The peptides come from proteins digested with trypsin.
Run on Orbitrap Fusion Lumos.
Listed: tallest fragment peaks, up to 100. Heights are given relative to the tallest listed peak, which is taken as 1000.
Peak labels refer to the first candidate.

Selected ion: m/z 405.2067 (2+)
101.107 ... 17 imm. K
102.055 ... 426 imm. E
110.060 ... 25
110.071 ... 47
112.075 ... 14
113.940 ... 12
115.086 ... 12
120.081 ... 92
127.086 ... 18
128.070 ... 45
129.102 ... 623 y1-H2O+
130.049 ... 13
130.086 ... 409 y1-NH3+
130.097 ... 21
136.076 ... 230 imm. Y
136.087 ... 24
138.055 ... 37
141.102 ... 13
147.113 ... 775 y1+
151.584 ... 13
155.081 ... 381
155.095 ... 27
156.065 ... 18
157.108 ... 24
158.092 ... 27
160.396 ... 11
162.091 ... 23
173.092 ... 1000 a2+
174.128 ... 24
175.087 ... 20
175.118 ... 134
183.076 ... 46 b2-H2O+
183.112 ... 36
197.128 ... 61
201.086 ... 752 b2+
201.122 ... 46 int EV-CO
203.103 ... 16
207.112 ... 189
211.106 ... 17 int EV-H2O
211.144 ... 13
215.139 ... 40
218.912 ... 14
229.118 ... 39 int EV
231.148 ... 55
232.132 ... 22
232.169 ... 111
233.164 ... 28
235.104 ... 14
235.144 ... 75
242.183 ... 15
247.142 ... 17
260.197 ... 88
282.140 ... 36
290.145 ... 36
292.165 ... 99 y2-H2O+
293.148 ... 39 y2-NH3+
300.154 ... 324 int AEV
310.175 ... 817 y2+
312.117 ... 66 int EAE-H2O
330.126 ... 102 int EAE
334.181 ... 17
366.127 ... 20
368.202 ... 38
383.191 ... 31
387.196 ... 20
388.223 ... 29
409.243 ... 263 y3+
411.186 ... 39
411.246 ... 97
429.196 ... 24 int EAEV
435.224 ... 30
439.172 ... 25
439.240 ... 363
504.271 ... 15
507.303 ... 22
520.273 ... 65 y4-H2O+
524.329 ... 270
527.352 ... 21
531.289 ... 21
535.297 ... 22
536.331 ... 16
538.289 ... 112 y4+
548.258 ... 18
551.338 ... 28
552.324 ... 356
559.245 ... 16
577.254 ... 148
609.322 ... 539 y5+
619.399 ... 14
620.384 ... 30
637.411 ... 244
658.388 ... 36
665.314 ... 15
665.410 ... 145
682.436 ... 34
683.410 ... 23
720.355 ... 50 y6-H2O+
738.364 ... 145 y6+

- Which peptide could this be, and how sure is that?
  1. AEAEVYK, very high, 99%

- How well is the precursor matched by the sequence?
  The error is +2.7 ppm relative to the theoretical m/z of 405.2056.

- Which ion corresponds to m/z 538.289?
  m/z 538.289: y4+, the last 4 residues (EVYK), charge 1+.

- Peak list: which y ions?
  y1, y2, y3, y4, y5 and y6.